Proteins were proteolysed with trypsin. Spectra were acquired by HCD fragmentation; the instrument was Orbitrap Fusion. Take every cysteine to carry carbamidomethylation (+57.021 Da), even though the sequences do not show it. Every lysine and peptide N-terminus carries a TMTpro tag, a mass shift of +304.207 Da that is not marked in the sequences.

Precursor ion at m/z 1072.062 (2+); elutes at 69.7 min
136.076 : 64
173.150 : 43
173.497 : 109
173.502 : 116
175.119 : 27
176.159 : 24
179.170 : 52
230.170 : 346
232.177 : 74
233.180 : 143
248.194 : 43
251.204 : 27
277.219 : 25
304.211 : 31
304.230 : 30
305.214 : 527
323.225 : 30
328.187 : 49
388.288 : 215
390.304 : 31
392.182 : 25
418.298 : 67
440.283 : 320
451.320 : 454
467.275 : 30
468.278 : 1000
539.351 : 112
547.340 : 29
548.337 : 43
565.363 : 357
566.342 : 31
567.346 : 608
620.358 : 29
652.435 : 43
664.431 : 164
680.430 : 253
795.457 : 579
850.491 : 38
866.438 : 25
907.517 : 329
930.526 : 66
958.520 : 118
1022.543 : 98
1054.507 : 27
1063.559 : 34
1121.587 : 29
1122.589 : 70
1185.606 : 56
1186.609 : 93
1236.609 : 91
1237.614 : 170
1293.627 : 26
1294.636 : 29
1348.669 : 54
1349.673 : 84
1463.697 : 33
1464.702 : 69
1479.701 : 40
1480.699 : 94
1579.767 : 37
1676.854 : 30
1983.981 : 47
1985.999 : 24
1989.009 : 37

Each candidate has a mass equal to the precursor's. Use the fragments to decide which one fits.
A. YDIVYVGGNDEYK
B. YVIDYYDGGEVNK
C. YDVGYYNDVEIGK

B

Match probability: 0.99
Fragment matches: 451.320 [y(1)], 565.363 [y(2)], 664.431 [y(3)], 850.491 [y(5)], 907.517 [y(6)], 1022.543 [y(7)], 1185.606 [y(8)], 1348.669 [y(9)], 1463.697 [y(10)], 468.278 [b(1)], 567.346 [b(2)], 680.430 [b(3)], 795.457 [b(4)], 958.520 [b(5)], 1121.587 [b(6)], 1236.609 [b(7)], 1293.627 [b(8)], 1479.701 [b(10)], 548.337 [y(2)-NH3], 440.283 [a(1)], 539.351 [a(2)], 652.435 [a(3)], 930.526 [a(5)], 1063.559 [prec-NH3++], 328.187 [int VID], 392.182 [int IDY], 136.076 [immonium Y], 305.214 [tag ion], 1294.636 [b(8) iso1], 1349.673 [y(9) iso1]